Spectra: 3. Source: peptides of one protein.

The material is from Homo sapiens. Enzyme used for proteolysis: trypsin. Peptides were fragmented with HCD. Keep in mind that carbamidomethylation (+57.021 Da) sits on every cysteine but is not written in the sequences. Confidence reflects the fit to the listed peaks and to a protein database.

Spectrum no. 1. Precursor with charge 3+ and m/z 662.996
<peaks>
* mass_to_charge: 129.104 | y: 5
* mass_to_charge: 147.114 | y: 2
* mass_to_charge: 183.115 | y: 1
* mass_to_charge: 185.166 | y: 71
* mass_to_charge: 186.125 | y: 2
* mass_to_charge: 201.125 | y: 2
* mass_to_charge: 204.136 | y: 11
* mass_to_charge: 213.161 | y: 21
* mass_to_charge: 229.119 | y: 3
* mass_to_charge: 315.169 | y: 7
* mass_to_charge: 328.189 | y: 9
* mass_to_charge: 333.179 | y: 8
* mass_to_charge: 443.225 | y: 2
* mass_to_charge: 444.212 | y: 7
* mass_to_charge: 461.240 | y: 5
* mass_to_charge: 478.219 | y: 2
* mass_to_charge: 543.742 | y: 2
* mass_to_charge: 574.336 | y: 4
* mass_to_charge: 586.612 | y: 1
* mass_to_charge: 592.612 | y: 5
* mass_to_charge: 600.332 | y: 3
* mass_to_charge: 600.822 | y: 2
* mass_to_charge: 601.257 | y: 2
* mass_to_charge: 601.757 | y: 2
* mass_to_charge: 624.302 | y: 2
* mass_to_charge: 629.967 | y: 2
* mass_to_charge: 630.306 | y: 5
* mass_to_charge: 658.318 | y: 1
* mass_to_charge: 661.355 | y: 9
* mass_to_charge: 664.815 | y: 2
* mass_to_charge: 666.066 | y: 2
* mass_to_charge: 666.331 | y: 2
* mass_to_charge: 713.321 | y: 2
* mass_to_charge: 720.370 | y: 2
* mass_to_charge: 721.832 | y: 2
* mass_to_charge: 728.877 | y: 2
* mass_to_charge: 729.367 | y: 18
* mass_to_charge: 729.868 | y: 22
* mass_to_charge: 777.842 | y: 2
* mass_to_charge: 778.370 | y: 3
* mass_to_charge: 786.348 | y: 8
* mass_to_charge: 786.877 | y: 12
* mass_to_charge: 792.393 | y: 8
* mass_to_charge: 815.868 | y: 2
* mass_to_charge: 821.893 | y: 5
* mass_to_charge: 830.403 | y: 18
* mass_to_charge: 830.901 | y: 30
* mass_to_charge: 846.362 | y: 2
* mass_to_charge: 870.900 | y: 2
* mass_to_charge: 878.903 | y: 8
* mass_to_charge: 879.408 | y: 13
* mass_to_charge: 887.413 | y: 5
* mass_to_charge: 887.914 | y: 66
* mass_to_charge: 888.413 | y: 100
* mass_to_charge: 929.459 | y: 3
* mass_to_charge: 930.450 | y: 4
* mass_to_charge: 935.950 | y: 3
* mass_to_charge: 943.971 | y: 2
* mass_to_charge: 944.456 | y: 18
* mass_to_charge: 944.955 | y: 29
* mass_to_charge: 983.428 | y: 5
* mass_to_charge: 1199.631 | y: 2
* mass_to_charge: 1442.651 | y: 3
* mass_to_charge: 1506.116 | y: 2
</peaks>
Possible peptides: {"VLDSDGSDRLHMSLQQ[+0.9840]GK": 0.98}
Labelled peaks:
<peaks>
* mass_to_charge: 129.104 | y: 5 | id: y1-H2O
* mass_to_charge: 147.114 | y: 2 | id: y1
* mass_to_charge: 183.115 | y: 1 | id: SL-H2O internal
* mass_to_charge: 185.166 | y: 71 | id: a2
* mass_to_charge: 186.125 | y: 2 | id: y2-H2O
* mass_to_charge: 201.125 | y: 2 | id: SL internal
* mass_to_charge: 204.136 | y: 11 | id: y2
* mass_to_charge: 213.161 | y: 21 | id: b2
* mass_to_charge: 229.119 | y: 3 | id: LD internal
* mass_to_charge: 315.169 | y: 7 | id: y3-H2O
* mass_to_charge: 328.189 | y: 9 | id: b3
* mass_to_charge: 333.179 | y: 8 | id: y3
* mass_to_charge: 443.225 | y: 2 | id: y4-H2O
* mass_to_charge: 444.212 | y: 7 | id: y4-NH3
* mass_to_charge: 461.240 | y: 5 | id: y4
* mass_to_charge: 478.219 | y: 2 | id: unknown
* mass_to_charge: 543.742 | y: 2 | id: unknown
* mass_to_charge: 574.336 | y: 4 | id: unknown
* mass_to_charge: 586.612 | y: 1 | id: unknown
* mass_to_charge: 592.612 | y: 5 | id: unknown
* mass_to_charge: 600.332 | y: 3 | id: unknown
* mass_to_charge: 600.822 | y: 2 | id: unknown
* mass_to_charge: 601.257 | y: 2 | id: unknown
* mass_to_charge: 601.757 | y: 2 | id: unknown
* mass_to_charge: 624.302 | y: 2 | id: unknown
* mass_to_charge: 629.967 | y: 2 | id: y17+++
* mass_to_charge: 630.306 | y: 5 | id: y17+++ iso1
* mass_to_charge: 658.318 | y: 1 | id: unknown
* mass_to_charge: 661.355 | y: 9 | id: y6
* mass_to_charge: 664.815 | y: 2 | id: unknown
* mass_to_charge: 666.066 | y: 2 | id: unknown
* mass_to_charge: 666.331 | y: 2 | id: unknown
* mass_to_charge: 713.321 | y: 2 | id: unknown
* mass_to_charge: 720.370 | y: 2 | id: y13-H2O++
* mass_to_charge: 721.832 | y: 2 | id: unknown
* mass_to_charge: 728.877 | y: 2 | id: unknown
* mass_to_charge: 729.367 | y: 18 | id: y13++
* mass_to_charge: 729.868 | y: 22 | id: y13++ iso1
* mass_to_charge: 777.842 | y: 2 | id: unknown
* mass_to_charge: 778.370 | y: 3 | id: y14-NH3++
* mass_to_charge: 786.348 | y: 8 | id: unknown
* mass_to_charge: 786.877 | y: 12 | id: y14++
* mass_to_charge: 792.393 | y: 8 | id: y7
* mass_to_charge: 815.868 | y: 2 | id: unknown
* mass_to_charge: 821.893 | y: 5 | id: unknown
* mass_to_charge: 830.403 | y: 18 | id: y15++
* mass_to_charge: 830.901 | y: 30 | id: y15++ iso1
* mass_to_charge: 846.362 | y: 2 | id: unknown
* mass_to_charge: 870.900 | y: 2 | id: unknown
* mass_to_charge: 878.903 | y: 8 | id: y16-H2O++
* mass_to_charge: 879.408 | y: 13 | id: y16-H2O++ iso1
* mass_to_charge: 887.413 | y: 5 | id: unknown
* mass_to_charge: 887.914 | y: 66 | id: y16++
* mass_to_charge: 888.413 | y: 100 | id: y16++ iso1
* mass_to_charge: 929.459 | y: 3 | id: y8
* mass_to_charge: 930.450 | y: 4 | id: unknown
* mass_to_charge: 935.950 | y: 3 | id: y17-NH3++
* mass_to_charge: 943.971 | y: 2 | id: unknown
* mass_to_charge: 944.456 | y: 18 | id: y17++
* mass_to_charge: 944.955 | y: 29 | id: y17++ iso1
* mass_to_charge: 983.428 | y: 5 | id: unknown
* mass_to_charge: 1199.631 | y: 2 | id: unknown
* mass_to_charge: 1442.651 | y: 3 | id: unknown
* mass_to_charge: 1506.116 | y: 2 | id: unknown
</peaks>

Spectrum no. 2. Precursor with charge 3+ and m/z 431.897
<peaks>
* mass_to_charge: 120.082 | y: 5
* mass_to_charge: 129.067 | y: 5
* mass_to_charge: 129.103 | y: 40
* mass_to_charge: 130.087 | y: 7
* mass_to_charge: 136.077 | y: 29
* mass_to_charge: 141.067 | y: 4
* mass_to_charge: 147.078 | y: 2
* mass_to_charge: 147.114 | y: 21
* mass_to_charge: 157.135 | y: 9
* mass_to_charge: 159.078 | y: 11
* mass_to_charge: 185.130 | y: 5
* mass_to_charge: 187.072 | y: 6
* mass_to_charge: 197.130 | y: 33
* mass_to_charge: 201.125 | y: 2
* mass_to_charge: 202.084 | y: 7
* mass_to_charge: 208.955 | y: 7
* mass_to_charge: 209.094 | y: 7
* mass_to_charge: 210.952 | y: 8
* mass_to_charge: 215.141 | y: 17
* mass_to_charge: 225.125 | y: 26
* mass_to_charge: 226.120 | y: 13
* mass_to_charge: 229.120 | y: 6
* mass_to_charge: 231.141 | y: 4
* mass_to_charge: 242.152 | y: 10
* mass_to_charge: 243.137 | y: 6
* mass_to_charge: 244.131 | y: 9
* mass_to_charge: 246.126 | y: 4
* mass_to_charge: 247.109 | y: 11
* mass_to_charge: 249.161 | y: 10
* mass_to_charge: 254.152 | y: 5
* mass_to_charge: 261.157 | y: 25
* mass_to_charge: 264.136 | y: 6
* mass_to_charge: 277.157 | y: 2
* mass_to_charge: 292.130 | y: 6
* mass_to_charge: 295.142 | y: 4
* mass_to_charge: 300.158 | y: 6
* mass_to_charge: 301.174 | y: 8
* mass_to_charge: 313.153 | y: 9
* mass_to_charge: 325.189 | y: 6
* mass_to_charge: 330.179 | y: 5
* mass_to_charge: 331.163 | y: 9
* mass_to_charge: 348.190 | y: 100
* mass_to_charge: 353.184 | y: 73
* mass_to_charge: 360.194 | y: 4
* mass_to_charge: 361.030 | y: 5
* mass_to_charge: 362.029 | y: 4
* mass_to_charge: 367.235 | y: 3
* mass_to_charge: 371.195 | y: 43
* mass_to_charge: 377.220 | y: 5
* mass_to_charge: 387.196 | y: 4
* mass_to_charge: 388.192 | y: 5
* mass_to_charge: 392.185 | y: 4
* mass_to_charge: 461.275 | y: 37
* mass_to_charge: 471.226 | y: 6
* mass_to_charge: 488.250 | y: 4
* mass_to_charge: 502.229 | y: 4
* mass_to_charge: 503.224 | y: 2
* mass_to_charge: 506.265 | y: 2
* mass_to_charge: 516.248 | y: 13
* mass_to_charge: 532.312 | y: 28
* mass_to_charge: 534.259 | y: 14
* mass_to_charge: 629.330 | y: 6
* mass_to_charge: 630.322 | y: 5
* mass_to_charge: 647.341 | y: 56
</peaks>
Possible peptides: {"ELQYIDAISNK": 0.99}
Labelled peaks:
<peaks>
* mass_to_charge: 120.082 | y: 5 | id: unknown
* mass_to_charge: 129.067 | y: 5 | id: unknown
* mass_to_charge: 129.103 | y: 40 | id: y1-H2O
* mass_to_charge: 130.087 | y: 7 | id: y1-NH3
* mass_to_charge: 136.077 | y: 29 | id: immonium Y
* mass_to_charge: 141.067 | y: 4 | id: unknown
* mass_to_charge: 147.078 | y: 2 | id: unknown
* mass_to_charge: 147.114 | y: 21 | id: y1
* mass_to_charge: 157.135 | y: 9 | id: AI-CO internal
* mass_to_charge: 159.078 | y: 11 | id: DA-CO internal
* mass_to_charge: 185.130 | y: 5 | id: AI internal
* mass_to_charge: 187.072 | y: 6 | id: DA internal
* mass_to_charge: 197.130 | y: 33 | id: unknown
* mass_to_charge: 201.125 | y: 2 | id: IS internal
* mass_to_charge: 202.084 | y: 7 | id: SN internal
* mass_to_charge: 208.955 | y: 7 | id: unknown
* mass_to_charge: 209.094 | y: 7 | id: unknown
* mass_to_charge: 210.952 | y: 8 | id: unknown
* mass_to_charge: 215.141 | y: 17 | id: a2
* mass_to_charge: 225.125 | y: 26 | id: b2-H2O
* mass_to_charge: 226.120 | y: 13 | id: unknown
* mass_to_charge: 229.120 | y: 6 | id: ID internal
* mass_to_charge: 231.141 | y: 4 | id: y4++
* mass_to_charge: 242.152 | y: 10 | id: LQ internal
* mass_to_charge: 243.137 | y: 6 | id: b2
* mass_to_charge: 244.131 | y: 9 | id: y2-NH3
* mass_to_charge: 246.126 | y: 4 | id: unknown
* mass_to_charge: 247.109 | y: 11 | id: unknown
* mass_to_charge: 249.161 | y: 10 | id: YI-CO internal
* mass_to_charge: 254.152 | y: 5 | id: unknown
* mass_to_charge: 261.157 | y: 25 | id: y2
* mass_to_charge: 264.136 | y: 6 | id: QY-CO internal
* mass_to_charge: 277.157 | y: 2 | id: YI internal
* mass_to_charge: 292.130 | y: 6 | id: QY internal
* mass_to_charge: 295.142 | y: 4 | id: unknown
* mass_to_charge: 300.158 | y: 6 | id: IDA internal
* mass_to_charge: 301.174 | y: 8 | id: unknown
* mass_to_charge: 313.153 | y: 9 | id: unknown
* mass_to_charge: 325.189 | y: 6 | id: unknown
* mass_to_charge: 330.179 | y: 5 | id: y3-H2O
* mass_to_charge: 331.163 | y: 9 | id: y3-NH3
* mass_to_charge: 348.190 | y: 100 | id: y3
* mass_to_charge: 353.184 | y: 73 | id: b3-H2O
* mass_to_charge: 360.194 | y: 4 | id: unknown
* mass_to_charge: 361.030 | y: 5 | id: unknown
* mass_to_charge: 362.029 | y: 4 | id: unknown
* mass_to_charge: 367.235 | y: 3 | id: unknown
* mass_to_charge: 371.195 | y: 43 | id: b3
* mass_to_charge: 377.220 | y: 5 | id: unknown
* mass_to_charge: 387.196 | y: 4 | id: unknown
* mass_to_charge: 388.192 | y: 5 | id: unknown
* mass_to_charge: 392.185 | y: 4 | id: YID internal
* mass_to_charge: 461.275 | y: 37 | id: y4
* mass_to_charge: 471.226 | y: 6 | id: unknown
* mass_to_charge: 488.250 | y: 4 | id: unknown
* mass_to_charge: 502.229 | y: 4 | id: unknown
* mass_to_charge: 503.224 | y: 2 | id: unknown
* mass_to_charge: 506.265 | y: 2 | id: a4
* mass_to_charge: 516.248 | y: 13 | id: b4-H2O
* mass_to_charge: 532.312 | y: 28 | id: y5
* mass_to_charge: 534.259 | y: 14 | id: b4
* mass_to_charge: 629.330 | y: 6 | id: b5-H2O
* mass_to_charge: 630.322 | y: 5 | id: b5-NH3
* mass_to_charge: 647.341 | y: 56 | id: b5
</peaks>

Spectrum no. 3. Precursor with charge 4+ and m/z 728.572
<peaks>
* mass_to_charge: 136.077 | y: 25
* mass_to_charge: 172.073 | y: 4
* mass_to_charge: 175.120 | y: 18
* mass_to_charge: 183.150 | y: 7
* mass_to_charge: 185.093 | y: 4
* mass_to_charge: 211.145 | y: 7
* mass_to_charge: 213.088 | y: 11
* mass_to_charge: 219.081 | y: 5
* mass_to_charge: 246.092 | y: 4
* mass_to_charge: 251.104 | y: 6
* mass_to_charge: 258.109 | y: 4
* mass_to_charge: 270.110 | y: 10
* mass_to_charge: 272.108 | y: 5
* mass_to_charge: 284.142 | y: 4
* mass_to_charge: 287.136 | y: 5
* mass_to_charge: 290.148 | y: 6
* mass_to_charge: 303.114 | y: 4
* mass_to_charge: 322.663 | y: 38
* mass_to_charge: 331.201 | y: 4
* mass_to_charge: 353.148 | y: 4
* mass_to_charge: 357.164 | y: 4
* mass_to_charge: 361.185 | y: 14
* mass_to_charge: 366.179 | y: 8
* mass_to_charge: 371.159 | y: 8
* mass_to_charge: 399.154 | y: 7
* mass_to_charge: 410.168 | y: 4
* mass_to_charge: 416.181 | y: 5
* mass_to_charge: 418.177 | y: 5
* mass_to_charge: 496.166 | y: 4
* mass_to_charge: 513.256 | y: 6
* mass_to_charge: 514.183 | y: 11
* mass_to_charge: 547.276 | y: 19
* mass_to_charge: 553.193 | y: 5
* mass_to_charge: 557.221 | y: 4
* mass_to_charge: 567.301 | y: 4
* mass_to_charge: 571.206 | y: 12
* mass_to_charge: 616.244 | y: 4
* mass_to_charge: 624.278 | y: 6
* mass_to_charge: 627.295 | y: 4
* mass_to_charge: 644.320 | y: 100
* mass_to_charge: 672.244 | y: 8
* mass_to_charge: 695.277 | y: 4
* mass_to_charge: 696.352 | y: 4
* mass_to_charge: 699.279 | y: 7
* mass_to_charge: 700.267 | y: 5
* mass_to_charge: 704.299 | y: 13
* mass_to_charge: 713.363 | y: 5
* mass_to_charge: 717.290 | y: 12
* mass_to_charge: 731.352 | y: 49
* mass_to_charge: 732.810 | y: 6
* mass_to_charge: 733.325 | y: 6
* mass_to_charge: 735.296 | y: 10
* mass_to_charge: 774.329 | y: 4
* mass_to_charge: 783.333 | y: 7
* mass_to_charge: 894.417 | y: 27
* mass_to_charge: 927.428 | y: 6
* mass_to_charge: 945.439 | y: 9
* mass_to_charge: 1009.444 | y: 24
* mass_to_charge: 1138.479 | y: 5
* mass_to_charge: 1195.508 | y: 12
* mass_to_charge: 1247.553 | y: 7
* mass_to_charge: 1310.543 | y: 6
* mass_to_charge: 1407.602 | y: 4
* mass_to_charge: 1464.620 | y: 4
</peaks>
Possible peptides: {"MSAQESTPIMNGVTGPDGEDYSPWADR": 0.99}
Labelled peaks:
<peaks>
* mass_to_charge: 136.077 | y: 25 | id: immonium Y
* mass_to_charge: 172.073 | y: 4 | id: NG internal
* mass_to_charge: 175.120 | y: 18 | id: y1
* mass_to_charge: 183.150 | y: 7 | id: PI-CO internal
* mass_to_charge: 185.093 | y: 4 | id: SP internal
* mass_to_charge: 211.145 | y: 7 | id: PI internal
* mass_to_charge: 213.088 | y: 11 | id: PD internal
* mass_to_charge: 219.081 | y: 5 | id: b2
* mass_to_charge: 246.092 | y: 4 | id: MN internal
* mass_to_charge: 251.104 | y: 6 | id: YS internal
* mass_to_charge: 258.109 | y: 4 | id: QE internal
* mass_to_charge: 270.110 | y: 10 | id: GPD internal
* mass_to_charge: 272.108 | y: 5 | id: b3-H2O
* mass_to_charge: 284.142 | y: 4 | id: PW internal
* mass_to_charge: 287.136 | y: 5 | id: SAQ internal
* mass_to_charge: 290.148 | y: 6 | id: y2
* mass_to_charge: 303.114 | y: 4 | id: MNG internal
* mass_to_charge: 322.663 | y: 38 | id: y5++
* mass_to_charge: 331.201 | y: 4 | id: unknown
* mass_to_charge: 353.148 | y: 4 | id: unknown
* mass_to_charge: 357.164 | y: 4 | id: unknown
* mass_to_charge: 361.185 | y: 14 | id: y3
* mass_to_charge: 366.179 | y: 8 | id: y6++
* mass_to_charge: 371.159 | y: 8 | id: TGPD internal
* mass_to_charge: 399.154 | y: 7 | id: PDGE internal
* mass_to_charge: 410.168 | y: 4 | id: unknown
* mass_to_charge: 416.181 | y: 5 | id: SAQE internal
* mass_to_charge: 418.177 | y: 5 | id: b4
* mass_to_charge: 496.166 | y: 4 | id: unknown
* mass_to_charge: 513.256 | y: 6 | id: PIMNG internal
* mass_to_charge: 514.183 | y: 11 | id: PDGED internal
* mass_to_charge: 547.276 | y: 19 | id: unknown
* mass_to_charge: 553.193 | y: 5 | id: unknown
* mass_to_charge: 557.221 | y: 4 | id: unknown
* mass_to_charge: 567.301 | y: 4 | id: unknown
* mass_to_charge: 571.206 | y: 12 | id: unknown
* mass_to_charge: 616.244 | y: 4 | id: b6-H2O
* mass_to_charge: 624.278 | y: 6 | id: unknown
* mass_to_charge: 627.295 | y: 4 | id: y5-NH3
* mass_to_charge: 644.320 | y: 100 | id: y5
* mass_to_charge: 672.244 | y: 8 | id: unknown
* mass_to_charge: 695.277 | y: 4 | id: unknown
* mass_to_charge: 696.352 | y: 4 | id: unknown
* mass_to_charge: 699.279 | y: 7 | id: unknown
* mass_to_charge: 700.267 | y: 5 | id: unknown
* mass_to_charge: 704.299 | y: 13 | id: y12++
* mass_to_charge: 713.363 | y: 5 | id: unknown
* mass_to_charge: 717.290 | y: 12 | id: b7-H2O
* mass_to_charge: 731.352 | y: 49 | id: y6
* mass_to_charge: 732.810 | y: 6 | id: y13++
* mass_to_charge: 733.325 | y: 6 | id: unknown
* mass_to_charge: 735.296 | y: 10 | id: b7
* mass_to_charge: 774.329 | y: 4 | id: y14-H2O++
* mass_to_charge: 783.333 | y: 7 | id: y14++
* mass_to_charge: 894.417 | y: 27 | id: y7
* mass_to_charge: 927.428 | y: 6 | id: b9-H2O
* mass_to_charge: 945.439 | y: 9 | id: b9
* mass_to_charge: 1009.444 | y: 24 | id: y8
* mass_to_charge: 1138.479 | y: 5 | id: y9
* mass_to_charge: 1195.508 | y: 12 | id: y10
* mass_to_charge: 1247.553 | y: 7 | id: b12
* mass_to_charge: 1310.543 | y: 6 | id: y11
* mass_to_charge: 1407.602 | y: 4 | id: y12
* mass_to_charge: 1464.620 | y: 4 | id: y13
</peaks>

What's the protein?
BAR/IMD domain-containing adapter protein 2 (BAIAP2, Q9UQB8).

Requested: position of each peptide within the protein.
ELQYIDAISNK (161-171), MSAQESTPIMNGVTGPDGEDYSPWADR (290-316), VLDSDGSDRLHMSLQQGK (434-451).

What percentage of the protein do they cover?
Covered: 56 of 552 residues = 10%.